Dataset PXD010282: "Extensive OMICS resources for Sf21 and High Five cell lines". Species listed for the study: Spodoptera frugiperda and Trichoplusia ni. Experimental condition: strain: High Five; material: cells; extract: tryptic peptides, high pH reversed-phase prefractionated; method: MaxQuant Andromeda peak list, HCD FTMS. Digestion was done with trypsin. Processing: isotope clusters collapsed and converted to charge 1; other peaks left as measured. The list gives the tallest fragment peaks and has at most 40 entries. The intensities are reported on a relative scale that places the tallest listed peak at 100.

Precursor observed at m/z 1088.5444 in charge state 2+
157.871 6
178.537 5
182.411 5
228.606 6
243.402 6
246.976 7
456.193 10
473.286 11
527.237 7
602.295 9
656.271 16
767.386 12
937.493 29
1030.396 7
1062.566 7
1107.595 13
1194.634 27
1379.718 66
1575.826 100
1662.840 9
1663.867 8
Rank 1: AAEQNSPVGQSGLGIMYLQGR
Chance of being right: 90%
Alternative assignments: none
Modifications: none
Chemical formula: C92H150N28O31S
Monoisotopic mass: 2175.0743 Da
Matched intensity: 73%
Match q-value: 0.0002
Precursor neutral mass: 2175.074 Da
Stretches of unproven order: A1-N5, P7-V8, G9-Q10, G12-L13, G14-I15, M16-Y17, L18-R21
What each peak is: y(4)+ (473.29); y(6)+ (767.39); y(8)+ (937.49); y(10)+ (1107.60); y(11)+ (1194.63); y(13)+ (1379.72); y(15)+ (1575.83); y(16)+ (1662.84)